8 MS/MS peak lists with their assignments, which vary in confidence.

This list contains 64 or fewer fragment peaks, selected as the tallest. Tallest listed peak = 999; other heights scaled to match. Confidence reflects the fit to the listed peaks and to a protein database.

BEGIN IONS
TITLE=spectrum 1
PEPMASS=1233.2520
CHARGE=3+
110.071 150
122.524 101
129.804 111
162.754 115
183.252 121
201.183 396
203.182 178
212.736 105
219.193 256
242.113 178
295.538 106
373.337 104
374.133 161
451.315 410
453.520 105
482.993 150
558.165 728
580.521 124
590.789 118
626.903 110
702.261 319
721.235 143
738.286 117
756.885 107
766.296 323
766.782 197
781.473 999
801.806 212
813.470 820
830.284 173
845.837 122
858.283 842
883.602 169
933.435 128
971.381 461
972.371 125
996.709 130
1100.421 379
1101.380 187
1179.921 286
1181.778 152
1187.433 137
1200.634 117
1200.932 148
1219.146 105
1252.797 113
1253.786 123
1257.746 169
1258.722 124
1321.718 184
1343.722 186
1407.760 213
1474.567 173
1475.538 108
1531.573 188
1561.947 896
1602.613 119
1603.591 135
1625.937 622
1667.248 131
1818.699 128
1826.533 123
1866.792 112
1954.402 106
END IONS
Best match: (ac)-S(ph)DSEDYHIESTDAGASATIPM(ox)EAGQIK(itraq8)K(itraq8) (90%); (ac)-SDS(ph)EDYHIESTDAGASATIPM(ox)EAGQIK(itraq8)K(itraq8) (10%)
Positional isomers that this scan does not fully resolve.
Modified residues: acetylation on the N-terminus, phosphorylation on S1, oxidation on M21, an iTRAQ 8-plex tag on K27 and an iTRAQ 8-plex tag on K28
Matched intensity: 60%
Bond coverage: 6 of 27
From protein: Uncharacterized protein (PTTT1_LOCUS5738, A0A8J9SEU8)
Observed mass: 3696.734 Da
Peak assignments for the first candidate: 110.07 [immonium H], 374.13 [PM(ox)E internal], 451.32 [y1], 558.17 [b5-98], 626.90 [y6(2+)], 702.26 [b12-98(2+)], 721.24 [b6-98], 766.30 [b14-98(2+)], 781.47 [y9-64(2+)], 801.81 [b15-98(2+)], 813.47 [y9(2+)], 858.28 [b7-98], 883.60 [y2], 971.38 [b8-98], 996.71 [y3], 1100.42 [b9-98], 1181.78 [y5], 1187.43 [b10-98], 1252.80 [y6], 1474.57 [b13-98], 1531.57 [b14-98], 1561.95 [y9-64], 1602.61 [b15-98], 1625.94 [y9]

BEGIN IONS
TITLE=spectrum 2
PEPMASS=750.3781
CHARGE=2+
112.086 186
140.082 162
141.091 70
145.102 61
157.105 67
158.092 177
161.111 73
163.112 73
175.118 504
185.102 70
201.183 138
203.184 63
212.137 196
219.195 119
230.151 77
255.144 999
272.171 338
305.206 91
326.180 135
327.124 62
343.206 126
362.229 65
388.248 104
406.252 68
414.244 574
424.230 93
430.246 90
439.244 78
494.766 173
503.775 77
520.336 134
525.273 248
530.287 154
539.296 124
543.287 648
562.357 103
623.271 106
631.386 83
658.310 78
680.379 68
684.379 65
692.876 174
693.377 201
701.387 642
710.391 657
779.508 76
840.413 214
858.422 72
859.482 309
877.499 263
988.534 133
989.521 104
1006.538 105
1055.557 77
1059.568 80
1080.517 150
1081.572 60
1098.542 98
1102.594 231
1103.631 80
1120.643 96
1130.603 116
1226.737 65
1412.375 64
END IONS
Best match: (itraq8)-TRS(ph)LDEAAPR (98%)
Modified residues: an iTRAQ 8-plex tag on the N-terminus and phosphorylation on S3
Matched intensity: 56%
Bond coverage: 8 of 9
From protein: Protein kinase domain-containing protein (MYT1, B7FVD7)
Observed mass: 1498.742 Da
Peak assignments: 112.09 [immonium R-17], 158.09 [y1-17], 175.12 [y1], 255.14 [y2-17], 272.17 [y2], 326.18 [y3-17], 343.21 [y3], 406.25 [b1], 414.24 [y4], 430.25 [b5-98(2+)], 494.77 [b6-98(2+)], 525.27 [y5-18], 530.29 [b7-98(2+)], 543.29 [y5], 562.36 [b2], 631.39 [b3-98], 658.31 [y6], 701.39 [precursor-98(2+)], 840.41 [y8-98], 859.48 [b5-98], 988.53 [b6-98], 1059.57 [b7-98], 1130.60 [b8-98]

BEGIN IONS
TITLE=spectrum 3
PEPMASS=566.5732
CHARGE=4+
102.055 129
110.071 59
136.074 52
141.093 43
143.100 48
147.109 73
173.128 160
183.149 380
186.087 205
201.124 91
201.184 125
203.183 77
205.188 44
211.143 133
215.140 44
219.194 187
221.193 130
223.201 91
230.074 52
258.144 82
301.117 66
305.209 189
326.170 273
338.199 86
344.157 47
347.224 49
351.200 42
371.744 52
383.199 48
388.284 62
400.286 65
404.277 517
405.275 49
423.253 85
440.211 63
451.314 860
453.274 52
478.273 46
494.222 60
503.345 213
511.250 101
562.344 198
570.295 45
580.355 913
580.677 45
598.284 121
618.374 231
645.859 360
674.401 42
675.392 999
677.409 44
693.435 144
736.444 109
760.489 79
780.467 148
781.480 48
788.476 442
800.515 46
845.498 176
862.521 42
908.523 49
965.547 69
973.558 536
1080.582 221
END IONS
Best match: (itraq8)-VVDGIGQPIDGGASLEK(itraq8) (99%)
Modified residues: an iTRAQ 8-plex tag on the N-terminus and an iTRAQ 8-plex tag on K17
Matched intensity: 74%
Bond coverage: 14 of 16
Observed mass: 2262.264 Da
Peak assignments: 102.06 [immonium E], 183.15 [PI-28 internal], 186.09 [GQ internal], 211.14 [PI internal], 230.07 [DGG internal], 305.21 [intact tag], 326.17 [PID internal], 347.22 [y3(2+)], 404.28 [b1], 440.21 [PIDGG internal], 451.31 [y1], 503.35 [b2], 511.25 [PIDGGA internal], 562.34 [y2-18], 580.36 [y2], 618.37 [b3], 645.86 [y10(2+)], 675.39 [b4], 693.44 [y3], 780.47 [y4], 788.48 [b5], 845.50 [b6], 908.52 [y6], 965.55 [y7], 973.56 [b7], 1080.58 [y8]

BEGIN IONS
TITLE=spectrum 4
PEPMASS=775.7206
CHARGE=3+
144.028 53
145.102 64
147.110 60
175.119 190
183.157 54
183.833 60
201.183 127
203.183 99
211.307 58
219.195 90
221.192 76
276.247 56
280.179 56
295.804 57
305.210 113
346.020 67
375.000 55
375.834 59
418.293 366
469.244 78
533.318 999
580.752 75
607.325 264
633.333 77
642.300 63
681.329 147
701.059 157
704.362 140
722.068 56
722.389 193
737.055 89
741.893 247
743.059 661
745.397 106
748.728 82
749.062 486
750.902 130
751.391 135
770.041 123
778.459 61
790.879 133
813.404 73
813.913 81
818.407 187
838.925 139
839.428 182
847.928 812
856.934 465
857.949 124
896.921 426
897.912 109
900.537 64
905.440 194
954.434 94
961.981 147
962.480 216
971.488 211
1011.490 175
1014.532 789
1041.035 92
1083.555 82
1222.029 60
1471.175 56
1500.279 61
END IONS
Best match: (itraq8)-IDPDAATRS(ph)PVNATATNAR (95%); (itraq8)-IDPDAAT(ph)RSPVNATATNAR (5%)
Positional isomers that this scan does not fully resolve.
Modified residues: an iTRAQ 8-plex tag on the N-terminus and phosphorylation on S9
Matched intensity: 54%
Bond coverage: 8 of 18
From protein: ELMO domain-containing protein (PHATRDRAFT_49860, B7GC38)
Observed mass: 2324.140 Da
Peak assignments for the first candidate: 175.12 [y1], 305.21 [intact tag], 418.29 [b1], 533.32 [b2], 607.33 [b9-98(2+)], 633.33 [y6], 704.36 [y7], 741.89 [y15-98(2+)], 743.06 [precursor-98(3+)], 745.40 [b4], 770.04 [precursor-17(3+)], 790.88 [y15(2+)], 818.41 [y8], 847.93 [y17-98(2+)], 896.92 [y17(2+)], 905.44 [y18-98(2+)], 954.43 [y18(2+)], 1014.53 [y10], 1083.56 [y11-98]

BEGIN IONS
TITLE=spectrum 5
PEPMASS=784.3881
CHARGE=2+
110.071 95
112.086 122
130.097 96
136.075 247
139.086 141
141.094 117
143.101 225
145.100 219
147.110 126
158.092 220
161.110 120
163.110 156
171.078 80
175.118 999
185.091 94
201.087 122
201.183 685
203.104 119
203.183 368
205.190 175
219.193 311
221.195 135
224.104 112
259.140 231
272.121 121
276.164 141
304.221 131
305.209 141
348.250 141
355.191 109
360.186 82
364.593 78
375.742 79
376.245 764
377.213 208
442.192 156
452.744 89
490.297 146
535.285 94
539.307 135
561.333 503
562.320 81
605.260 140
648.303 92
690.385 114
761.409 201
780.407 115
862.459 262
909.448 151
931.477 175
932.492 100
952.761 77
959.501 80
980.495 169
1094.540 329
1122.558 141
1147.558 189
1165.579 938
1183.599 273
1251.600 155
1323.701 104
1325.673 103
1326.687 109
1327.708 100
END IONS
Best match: (itraq8)-AYS(ph)TAEAITTR (95%)
Modified residues: an iTRAQ 8-plex tag on the N-terminus and phosphorylation on S3
Matched intensity: 46%
Bond coverage: 10 of 10
From protein: Nucleoporin NSP1-like C-terminal domain-containing protein (PTTT1_LOCUS17489, A0A8J9T186)
Observed mass: 1566.762 Da
Peak assignments: 112.09 [immonium R-17], 136.08 [immonium Y], 158.09 [y1-17], 175.12 [y1], 201.09 [AE internal], 259.14 [y2-17], 272.12 [AEA internal], 276.16 [y2], 305.21 [intact tag], 348.25 [a1], 360.19 [y3-17], 376.25 [b1], 377.21 [y3], 490.30 [y4], 539.31 [b2], 561.33 [y5], 690.39 [y6], 761.41 [y7], 780.41 [b5-98], 862.46 [y8], 909.45 [b6-98], 931.48 [y9-98], 980.50 [b7-98], 1094.54 [y10-98]

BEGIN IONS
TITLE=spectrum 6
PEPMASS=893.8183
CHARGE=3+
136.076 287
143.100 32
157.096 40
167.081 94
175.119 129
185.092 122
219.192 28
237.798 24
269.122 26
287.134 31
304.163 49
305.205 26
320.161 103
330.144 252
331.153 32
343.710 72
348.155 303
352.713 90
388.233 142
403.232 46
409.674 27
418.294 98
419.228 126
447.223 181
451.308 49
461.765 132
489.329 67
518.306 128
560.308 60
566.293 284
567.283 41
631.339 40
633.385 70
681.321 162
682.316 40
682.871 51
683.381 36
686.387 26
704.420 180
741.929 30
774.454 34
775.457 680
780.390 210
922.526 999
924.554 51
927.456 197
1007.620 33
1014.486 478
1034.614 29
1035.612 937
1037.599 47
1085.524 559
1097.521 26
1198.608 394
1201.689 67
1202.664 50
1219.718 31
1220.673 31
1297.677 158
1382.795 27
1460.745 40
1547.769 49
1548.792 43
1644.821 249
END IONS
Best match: (itraq8)-LAGSAAFIPSYVLASFVDYVER (99%)
Modified residues: an iTRAQ 8-plex tag on the N-terminus
Matched intensity: 83%
Bond coverage: 20 of 21
From protein: Uncharacterized protein (PTTT1_LOCUS26012, A0A8J9X435)
Observed mass: 2678.433 Da
Peak assignments: 136.08 [immonium Y], 157.10 [PS-28 internal], 167.08 [PS-18 internal], 175.12 [y1], 185.09 [PS internal], 287.13 [y2-17], 304.16 [y2], 330.14 [PSY-18 internal], 348.16 [PSY internal], 403.23 [y3], 418.29 [b1], 419.23 [LASF internal], 447.22 [PSYV internal], 489.33 [b2], 560.31 [PSYVL internal], 566.29 [y4], 633.39 [b4], 681.32 [y5], 704.42 [b5], 775.46 [b6], 780.39 [y6], 922.53 [b7], 927.46 [y7], 1007.62 [a8], 1014.49 [y8], 1035.61 [b8], 1085.52 [y9], 1198.61 [y10], 1201.69 [b10-18], 1297.68 [y11], 1460.75 [y12], 1547.77 [y13], 1644.82 [y14]

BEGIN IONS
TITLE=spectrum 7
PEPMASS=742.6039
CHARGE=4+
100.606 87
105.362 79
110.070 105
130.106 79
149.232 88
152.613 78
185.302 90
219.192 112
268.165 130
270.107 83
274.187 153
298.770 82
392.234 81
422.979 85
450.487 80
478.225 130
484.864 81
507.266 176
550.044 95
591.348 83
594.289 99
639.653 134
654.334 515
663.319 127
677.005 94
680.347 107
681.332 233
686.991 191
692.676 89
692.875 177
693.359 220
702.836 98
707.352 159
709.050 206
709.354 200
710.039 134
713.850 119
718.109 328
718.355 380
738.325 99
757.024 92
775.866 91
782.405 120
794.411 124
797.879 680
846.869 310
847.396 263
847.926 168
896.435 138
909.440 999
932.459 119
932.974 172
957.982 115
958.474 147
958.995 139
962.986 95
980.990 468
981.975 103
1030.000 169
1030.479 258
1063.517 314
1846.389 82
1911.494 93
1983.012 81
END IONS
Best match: (itraq8)-SDSSLDPGIVPSRPSDSHEGTTS(ph)VR (45%); (itraq8)-SDSSLDPGIVPSRPSDS(ph)HEGTTSVR (20%); (itraq8)-SDSSLDPGIVPSRPSDSHEGT(ph)TSVR (10%); (itraq8)-SDSSLDPGIVPSRPSDSHEGTT(ph)SVR (5%)
Positional isomers that this scan does not fully resolve.
From protein: K Homology domain-containing protein (PHATRDRAFT_47861, B7G561)
Observed mass: 2966.386 Da
Peak assignments for the first candidate: 110.07 [immonium H], 268.17 [PGI internal], 270.11 [DPG internal], 274.19 [y2], 478.23 [y9-98(2+)], 507.27 [b2], 663.32 [b4-18], 681.33 [b4], 686.99 [y19(3+)], 718.11 [precursor-98(4+)], 718.36 [precursor-98(4+)+i], 794.41 [b5], 797.88 [y15-98(2+)], 846.87 [y15(2+)], 909.44 [b6], 932.46 [y18-98(2+)], 957.98 [b16(2+)], 980.99 [y19-98(2+)], 1063.52 [b8]

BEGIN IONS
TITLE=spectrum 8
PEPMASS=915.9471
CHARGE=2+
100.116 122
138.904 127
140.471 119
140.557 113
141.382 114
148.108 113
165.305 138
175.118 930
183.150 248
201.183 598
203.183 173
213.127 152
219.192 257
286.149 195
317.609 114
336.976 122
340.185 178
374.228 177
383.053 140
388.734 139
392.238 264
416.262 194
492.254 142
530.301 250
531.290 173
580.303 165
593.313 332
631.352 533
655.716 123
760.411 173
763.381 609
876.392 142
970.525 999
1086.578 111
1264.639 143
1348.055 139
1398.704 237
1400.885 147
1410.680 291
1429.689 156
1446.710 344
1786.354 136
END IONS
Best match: (itraq8)-SGGSST(ph)PIETNLQR (65%); (itraq8)-SGGSS(ph)TPIETNLQR (35%)
Positional isomers that this scan does not fully resolve.
From protein: Cohesin (PHATRDRAFT_54417, B7FXV7)
Observed mass: 1829.880 Da
Peak assignments for the first candidate: 175.12 [y1], 286.15 [y2-17], 340.19 [PIE internal], 392.24 [b1], 416.26 [y3], 530.30 [y4], 593.31 [b4], 631.35 [y5], 763.38 [b6-98], 970.53 [y8]

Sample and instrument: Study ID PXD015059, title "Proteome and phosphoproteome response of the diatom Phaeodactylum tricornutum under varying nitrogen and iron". Taxon: Phaeodactylum tricornutum. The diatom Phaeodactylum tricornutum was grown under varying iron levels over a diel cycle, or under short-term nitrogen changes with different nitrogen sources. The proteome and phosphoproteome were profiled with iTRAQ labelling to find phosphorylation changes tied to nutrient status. Protease for the digest: trypsin. Acquired on LTQ Orbitrap Velos.